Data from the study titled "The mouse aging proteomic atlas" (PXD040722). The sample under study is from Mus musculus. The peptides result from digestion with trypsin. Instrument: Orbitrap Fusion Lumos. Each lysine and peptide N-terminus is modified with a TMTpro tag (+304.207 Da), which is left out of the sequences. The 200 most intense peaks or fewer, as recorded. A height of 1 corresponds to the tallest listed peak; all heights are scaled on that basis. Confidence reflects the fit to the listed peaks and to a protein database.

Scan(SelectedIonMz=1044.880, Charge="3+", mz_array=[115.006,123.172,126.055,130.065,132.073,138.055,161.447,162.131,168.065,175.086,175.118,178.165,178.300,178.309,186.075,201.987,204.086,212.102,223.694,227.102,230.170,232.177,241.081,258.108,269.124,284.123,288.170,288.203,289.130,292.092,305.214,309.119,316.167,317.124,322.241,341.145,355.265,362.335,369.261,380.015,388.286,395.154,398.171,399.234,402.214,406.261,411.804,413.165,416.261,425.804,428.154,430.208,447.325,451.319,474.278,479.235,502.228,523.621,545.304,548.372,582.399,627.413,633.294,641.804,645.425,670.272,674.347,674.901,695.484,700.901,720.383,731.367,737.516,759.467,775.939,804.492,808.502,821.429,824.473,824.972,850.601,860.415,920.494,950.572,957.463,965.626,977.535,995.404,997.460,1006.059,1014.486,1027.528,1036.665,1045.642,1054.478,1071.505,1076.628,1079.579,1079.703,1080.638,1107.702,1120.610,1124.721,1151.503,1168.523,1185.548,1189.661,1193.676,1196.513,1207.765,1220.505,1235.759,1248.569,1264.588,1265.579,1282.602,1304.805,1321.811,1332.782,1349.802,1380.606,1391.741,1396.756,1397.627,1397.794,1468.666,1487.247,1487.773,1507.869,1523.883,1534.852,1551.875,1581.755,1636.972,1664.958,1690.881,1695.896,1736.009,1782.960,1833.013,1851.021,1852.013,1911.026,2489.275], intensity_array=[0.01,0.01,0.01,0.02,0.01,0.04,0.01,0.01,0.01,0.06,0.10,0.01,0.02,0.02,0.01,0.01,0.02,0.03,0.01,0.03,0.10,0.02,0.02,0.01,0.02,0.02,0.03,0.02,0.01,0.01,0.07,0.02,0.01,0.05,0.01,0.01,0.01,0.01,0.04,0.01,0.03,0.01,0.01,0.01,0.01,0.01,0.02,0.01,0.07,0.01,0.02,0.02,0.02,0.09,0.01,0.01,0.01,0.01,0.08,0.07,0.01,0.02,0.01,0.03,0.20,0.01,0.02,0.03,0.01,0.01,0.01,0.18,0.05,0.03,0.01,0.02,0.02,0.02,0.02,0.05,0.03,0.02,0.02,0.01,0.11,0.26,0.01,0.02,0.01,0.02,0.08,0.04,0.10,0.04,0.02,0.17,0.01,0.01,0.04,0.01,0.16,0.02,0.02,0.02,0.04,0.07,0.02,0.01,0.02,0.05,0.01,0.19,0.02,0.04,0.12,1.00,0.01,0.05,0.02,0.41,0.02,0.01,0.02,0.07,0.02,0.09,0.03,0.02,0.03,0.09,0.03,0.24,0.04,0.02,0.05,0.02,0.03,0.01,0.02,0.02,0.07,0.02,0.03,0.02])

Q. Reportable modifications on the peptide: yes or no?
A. Yes. Modification list: oxidation on W8.

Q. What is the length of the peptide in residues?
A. 23 residues in total.

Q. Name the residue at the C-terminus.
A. R = arginine.

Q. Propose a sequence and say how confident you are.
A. KIDAAQNW[+15.9949]LADPNGGPEGEEQIR (0.90)

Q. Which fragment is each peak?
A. 175.118 = y1, 212.102 = internal PN, 227.102 = internal PE, 258.108 = internal EQ, 269.124 = internal PNG, 284.123 = internal ADP, 288.170 = internal W[+15.9949]L-28, 288.203 = y2, 289.130 = internal NW[+15.9949]-28, 305.214 = intact tag, 316.167 = internal W[+15.9949]L, 317.124 = internal NW[+15.9949], 341.145 = internal GGPE, 369.261 = b1^2, 399.234 = y3-17, 413.165 = internal PEGE, 416.261 = y3, 425.804 = b2^2, 430.208 = internal NW[+15.9949]L, 479.235 = y8^2, 502.228 = internal W[+15.9949]LAD, 545.304 = y4, 633.294 = y12-17^2, 641.804 = y12^2, 670.272 = internal PEGEEQ, 674.347 = y5, 731.367 = y6, 737.516 = b1, 824.473 = b9-17^2, 850.601 = b2, 860.415 = y7, 957.463 = y8, 965.626 = b3, 997.460 = y9-17, 1014.486 = y9, 1036.665 = b4, 1054.478 = y10-17, 1071.505 = y10, 1079.579 = b15-18^2, 1079.703 = a5, 1107.702 = b5, 1168.523 = y11-17, 1185.548 = y11, 1207.765 = a6, 1235.759 = b6, 1264.588 = y12-18, 1265.579 = y12-17, 1282.602 = y12, 1321.811 = a7, 1332.782 = b7-17, 1349.802 = b7, 1380.606 = y13-17, 1397.627 = y13, 1468.666 = y14, 1523.883 = a8, 1534.852 = b8-17, 1551.875 = b8, 1581.755 = y15, 1636.972 = a9, 1664.958 = b9, 1736.009 = b10, 1833.013 = b11-18, 1851.021 = b11, 1852.013 = b11 13C

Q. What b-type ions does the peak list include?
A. b1, b2, b3, b4, b5, b6, b7, b8, b9, b10 and b11.

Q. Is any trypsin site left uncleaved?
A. The chain stayed uncut after K1, which makes 1.